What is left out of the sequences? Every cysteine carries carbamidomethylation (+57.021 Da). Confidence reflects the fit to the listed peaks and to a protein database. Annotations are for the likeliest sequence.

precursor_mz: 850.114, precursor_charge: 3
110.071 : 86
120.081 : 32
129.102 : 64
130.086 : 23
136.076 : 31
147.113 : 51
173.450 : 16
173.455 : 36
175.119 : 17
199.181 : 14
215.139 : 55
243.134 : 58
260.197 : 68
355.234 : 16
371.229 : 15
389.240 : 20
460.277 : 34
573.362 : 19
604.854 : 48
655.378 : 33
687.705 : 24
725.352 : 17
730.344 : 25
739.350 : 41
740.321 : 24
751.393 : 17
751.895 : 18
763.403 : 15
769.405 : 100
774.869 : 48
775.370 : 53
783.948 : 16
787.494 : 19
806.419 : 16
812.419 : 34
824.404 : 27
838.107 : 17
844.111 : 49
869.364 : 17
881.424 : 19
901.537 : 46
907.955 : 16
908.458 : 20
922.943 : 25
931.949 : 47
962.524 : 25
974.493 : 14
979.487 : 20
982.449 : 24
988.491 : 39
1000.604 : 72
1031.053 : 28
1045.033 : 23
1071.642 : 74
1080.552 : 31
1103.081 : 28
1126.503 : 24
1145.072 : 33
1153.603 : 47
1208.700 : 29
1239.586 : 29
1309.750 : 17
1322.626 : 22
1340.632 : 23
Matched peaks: {"147.113": "y1", "260.197": "y2", "389.240": "y3", "460.277": "y4", "573.362": "y5", "787.494": "y7", "901.537": "y8", "1000.604": "y9", "1071.642": "y10", "1208.700": "y11", "604.854": "y11++", "1309.750": "y12", "655.378": "y12++", "783.948": "y15++", "962.524": "y18++", "1031.053": "y19++", "1103.081": "y21++", "1153.603": "y22++", "769.405": "y22+++", "812.419": "y23+++", "243.134": "b2", "740.321": "b7", "869.364": "b8", "982.449": "b9", "1126.503": "b11", "1239.586": "b12", "1340.632": "b13", "739.350": "b14++", "774.869": "b15++", "824.404": "b16++", "881.424": "b17++", "931.949": "b18++", "988.491": "b19++", "1045.033": "b20++", "1080.552": "b21++", "1145.072": "b22++", "129.102": "y1-H2O", "130.086": "y1-NH3", "371.229": "y3-H2O", "1322.626": "b13-H2O", "730.344": "b14-H2O++", "922.943": "b18-H2O++", "979.487": "b19-H2O++", "215.139": "a2", "844.111": "precursor-H2O+++", "110.071": "immonium H", "775.370": "b15++ iso1"}
Putative IDs: {"IETGSHDEISGITHAVNTLLAELK": "99%"}
Chemical formula: C110H182N30O39
Explained intensity: 84%
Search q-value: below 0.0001
Protein match: Methyl-accepting chemotaxis protein (SMUL_0810, A0AA86DXJ5)
Position in protein: 231-254
Measured neutral mass: 2547.320 Da
Order not fixed by the main ion series: G4-S5, S10-G11

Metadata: The study covers Sulfurospirillum multivorans and Sulfurospirillum cavolei NBRC 109482. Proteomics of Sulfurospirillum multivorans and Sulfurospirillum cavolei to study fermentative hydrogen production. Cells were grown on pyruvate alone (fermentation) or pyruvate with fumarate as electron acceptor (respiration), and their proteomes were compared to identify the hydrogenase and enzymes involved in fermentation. Conditions of this sample: material: cells; extract: crude extract, short SDS gel cleanup. The enzyme used for digestion was trypsin. The spectra come from Orbitrap Fusion, and fragmentation was by HCD.